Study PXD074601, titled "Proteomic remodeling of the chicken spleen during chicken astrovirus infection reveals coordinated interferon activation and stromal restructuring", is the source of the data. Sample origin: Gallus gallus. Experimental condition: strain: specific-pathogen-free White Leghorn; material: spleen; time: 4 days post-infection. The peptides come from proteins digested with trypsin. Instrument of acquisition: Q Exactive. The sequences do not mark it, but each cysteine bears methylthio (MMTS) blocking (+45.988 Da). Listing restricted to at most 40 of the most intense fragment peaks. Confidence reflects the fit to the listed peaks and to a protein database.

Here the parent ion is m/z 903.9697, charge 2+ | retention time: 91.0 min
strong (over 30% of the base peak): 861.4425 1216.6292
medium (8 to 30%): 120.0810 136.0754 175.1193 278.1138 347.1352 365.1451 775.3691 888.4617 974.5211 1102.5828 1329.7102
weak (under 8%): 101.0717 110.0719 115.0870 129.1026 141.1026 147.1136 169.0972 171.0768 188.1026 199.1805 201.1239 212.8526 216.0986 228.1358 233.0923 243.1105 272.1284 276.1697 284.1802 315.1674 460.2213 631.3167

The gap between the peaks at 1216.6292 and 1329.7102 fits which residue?
Gap: 113.0810 | Match: leucine or isoleucine (L/I) | Residue mass: 113.0841

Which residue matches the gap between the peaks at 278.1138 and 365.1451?
Gap of 87.0313 observed, consistent with residue mass 87.0320 for serine (S).

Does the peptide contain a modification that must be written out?
The answer is no.

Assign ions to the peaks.
861.44 y8; 1216.63 y11; 974.52 y9; 175.12 y1; 1329.71 y12; 1102.58 y10; 347.14 b3-H2O; 136.08 imm. Y; 365.15 b3; 278.11 b2; 460.22 b4-H2O; 243.11 int(NQ); 315.17 int(NSI); 101.07 imm. Q; 201.12 int(SI); 216.10 int(SQ); 228.14 int(LN); 188.10 int(SQ-CO); 276.17 y2

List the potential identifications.
YNSILNQIPSQSVSTR
Probability: 99%

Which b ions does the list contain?
b2 and b3.

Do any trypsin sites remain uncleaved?
No missed sites.

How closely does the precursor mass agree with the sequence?
Compared with the calculated m/z (903.9709), the error amounts to -1.3 ppm.

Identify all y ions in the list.
y1, y2, y8, y9, y10, y11 and y12.